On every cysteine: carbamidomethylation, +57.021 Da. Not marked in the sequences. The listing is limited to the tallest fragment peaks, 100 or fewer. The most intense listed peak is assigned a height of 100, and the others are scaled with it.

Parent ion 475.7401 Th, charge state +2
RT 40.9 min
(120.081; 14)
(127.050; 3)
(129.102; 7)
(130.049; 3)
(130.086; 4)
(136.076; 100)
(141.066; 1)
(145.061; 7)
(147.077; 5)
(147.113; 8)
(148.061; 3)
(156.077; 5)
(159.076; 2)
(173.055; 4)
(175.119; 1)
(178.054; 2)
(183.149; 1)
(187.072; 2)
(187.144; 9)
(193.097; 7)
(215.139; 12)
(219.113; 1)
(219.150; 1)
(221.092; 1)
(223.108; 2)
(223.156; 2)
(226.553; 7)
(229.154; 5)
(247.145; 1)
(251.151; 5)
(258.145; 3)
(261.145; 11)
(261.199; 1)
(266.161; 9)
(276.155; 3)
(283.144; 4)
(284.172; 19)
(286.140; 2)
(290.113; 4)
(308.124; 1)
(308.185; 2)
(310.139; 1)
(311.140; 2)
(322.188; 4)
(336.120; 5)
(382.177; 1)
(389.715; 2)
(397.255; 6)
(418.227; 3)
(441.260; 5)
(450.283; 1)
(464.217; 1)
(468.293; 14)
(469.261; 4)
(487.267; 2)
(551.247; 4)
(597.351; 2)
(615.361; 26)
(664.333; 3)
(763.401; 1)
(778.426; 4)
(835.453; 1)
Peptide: DGYFALHK (99%)
Formula: C45H63N11O12; Precursor mass error: -0.1 ppm; Bond coverage: 7 of 7; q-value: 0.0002; Observed mass: 949.466 Da; Residues whose order the peaks leave open: none
Peak labels: 120.081 = imm. F; 129.102 = y1-H2O; 130.086 = y1-NH3; 136.076 = imm. Y; 145.061 = a2; 147.113 = y1; 173.055 = b2; 193.097 = internal GY-CO; 219.113 = internal FA; 221.092 = internal GY; 223.156 = internal LH-CO; 251.151 = internal LH; 266.161 = y2-H2O; 283.144 = internal YF-CO; 284.172 = y2; 308.124 = a3; 308.185 = y5^2; 311.140 = internal YF; 322.188 = internal ALH; 336.120 = b3; 382.177 = internal YFA; 389.715 = y6^2; 397.255 = y3; 418.227 = y7^2; 450.283 = y4-H2O; 468.293 = y4; 615.361 = y5; 778.426 = y6; 835.453 = y7

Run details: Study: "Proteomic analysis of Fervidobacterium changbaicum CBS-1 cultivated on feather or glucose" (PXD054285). Species sampled: Fervidobacterium changbaicum. Sample details: strain: CBS-1; genome: CP026721. The protease here was trypsin. Mass spectrometer: Orbitrap Exploris 480.